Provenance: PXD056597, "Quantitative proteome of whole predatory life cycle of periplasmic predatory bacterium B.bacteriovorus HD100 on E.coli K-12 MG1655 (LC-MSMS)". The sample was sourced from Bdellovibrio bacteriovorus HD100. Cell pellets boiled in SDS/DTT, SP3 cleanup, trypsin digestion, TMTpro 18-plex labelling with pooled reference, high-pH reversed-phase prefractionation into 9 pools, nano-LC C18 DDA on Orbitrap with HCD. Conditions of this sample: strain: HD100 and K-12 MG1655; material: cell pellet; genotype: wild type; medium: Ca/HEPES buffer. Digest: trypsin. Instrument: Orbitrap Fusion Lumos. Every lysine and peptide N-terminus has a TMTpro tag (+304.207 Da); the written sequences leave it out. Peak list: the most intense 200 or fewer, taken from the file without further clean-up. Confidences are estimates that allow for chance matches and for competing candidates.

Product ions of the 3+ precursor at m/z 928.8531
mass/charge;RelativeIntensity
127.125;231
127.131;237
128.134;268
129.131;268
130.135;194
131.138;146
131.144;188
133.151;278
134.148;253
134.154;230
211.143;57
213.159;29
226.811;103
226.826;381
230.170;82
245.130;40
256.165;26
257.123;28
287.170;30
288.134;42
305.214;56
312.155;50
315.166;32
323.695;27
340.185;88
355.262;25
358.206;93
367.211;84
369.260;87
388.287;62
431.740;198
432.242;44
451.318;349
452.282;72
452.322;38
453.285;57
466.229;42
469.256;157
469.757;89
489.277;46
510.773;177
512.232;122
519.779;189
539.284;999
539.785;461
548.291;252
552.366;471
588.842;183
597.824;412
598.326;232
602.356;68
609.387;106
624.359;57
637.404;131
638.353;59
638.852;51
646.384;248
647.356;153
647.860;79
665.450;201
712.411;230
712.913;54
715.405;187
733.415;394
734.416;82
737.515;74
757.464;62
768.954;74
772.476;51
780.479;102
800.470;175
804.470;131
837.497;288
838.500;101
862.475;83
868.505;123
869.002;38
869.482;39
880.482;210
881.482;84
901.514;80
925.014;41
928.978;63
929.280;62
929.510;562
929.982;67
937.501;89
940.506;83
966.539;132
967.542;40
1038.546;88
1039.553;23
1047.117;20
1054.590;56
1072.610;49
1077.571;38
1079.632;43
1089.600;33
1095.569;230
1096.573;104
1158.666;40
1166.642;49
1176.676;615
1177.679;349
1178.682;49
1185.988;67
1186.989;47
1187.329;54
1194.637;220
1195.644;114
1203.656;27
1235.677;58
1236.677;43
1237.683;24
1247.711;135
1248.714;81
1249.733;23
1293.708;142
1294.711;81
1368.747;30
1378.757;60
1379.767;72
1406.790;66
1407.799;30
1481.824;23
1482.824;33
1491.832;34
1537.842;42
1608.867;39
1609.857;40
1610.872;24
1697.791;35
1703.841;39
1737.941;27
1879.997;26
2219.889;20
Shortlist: {"GGNLSFGTGVVIMAPLEGDITK": "99%"}
Molecular formula: C112[13C]14H208N26[15N]4O37S; Calculated monoisotopic mass: 2783.5388 Da; Precursor error: -0.5 ppm; From protein: Uncharacterized protein (Bd2005, Q6MLK3)
Marked peaks: 1176.676: y8 | 552.366: y2 | 733.415: b5 | 451.318: y1 | 1177.679: y8 iso1 | 837.497: y5 | 133.151: reporter ion | 128.134: reporter ion | 129.131: reporter ion | 134.148: reporter ion | 646.384: b4 | 127.131: reporter ion | 127.125: reporter ion | 1095.569: b9 | 134.154: reporter ion | 1194.637: b10 | 880.482: b6 | 665.450: y3 | 130.135: reporter ion | 131.144: reporter ion | 715.405: b5-H2O | 588.842: y8^2+ | 131.138: reporter ion | 1293.708: b11 | 1247.711: y9 | 966.539: y6 | 512.232: int. PLEGD | 1195.644: b10 iso1 | 1096.573: b9 iso1 | 780.479: y4 | 838.500: y5 iso1 | 937.501: b7 | 340.185: int. PLE | 1038.546: b8 | 881.482: b6 iso1 | 862.475: b6-H2O | 734.416: b5 iso1 | 1294.711: b11 iso1 | 1248.714: y9 iso1 | 1379.767: y10 iso1 | 1406.790: b12 | 1378.757: y10 | 624.359: y9^2+ | 211.143: int. PL | 305.214: whole tag | 1178.682: y8 iso2 | 1166.642: a10 | 1079.632: y7 | 1537.842: b13 | 1158.666: y8-H2O | 967.542: y6 iso1 | 245.130: int. IM | 1609.857: b14 iso1 | 1608.867: b14 | 452.322: y1 iso1 | 1077.571: b9-H2O | 1491.832: y11 | 315.166: int. NLS | 1407.799: b12 iso1 | 213.159: int. VI | 1203.656: y21-NH3^2+ | 256.165: int. GVV | 1610.872: b14 iso2 | 1039.553: b8 iso1